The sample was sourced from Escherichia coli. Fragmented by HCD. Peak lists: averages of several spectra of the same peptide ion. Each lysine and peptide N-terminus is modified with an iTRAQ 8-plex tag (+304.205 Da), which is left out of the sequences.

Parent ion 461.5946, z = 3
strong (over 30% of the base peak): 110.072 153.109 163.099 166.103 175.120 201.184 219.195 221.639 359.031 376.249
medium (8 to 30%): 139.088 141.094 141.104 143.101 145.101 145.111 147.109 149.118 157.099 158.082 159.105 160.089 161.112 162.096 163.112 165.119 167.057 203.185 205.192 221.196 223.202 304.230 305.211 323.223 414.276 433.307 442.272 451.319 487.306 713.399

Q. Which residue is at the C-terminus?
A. R (arginine).

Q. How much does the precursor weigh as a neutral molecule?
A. 1381.762 Da, obtained as 3 × (m/z − 1.00728).

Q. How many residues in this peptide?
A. Residue count: 9.

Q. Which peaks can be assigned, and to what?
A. 110.072 -> imm H, 175.120 -> y1+, 221.639 -> b1++, 305.211 -> cleaved tag, 414.276 -> a1+, 442.272 -> b1+, 487.306 -> y4+, 713.399 -> y6+

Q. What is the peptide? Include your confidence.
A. HVEPEQALR (very high)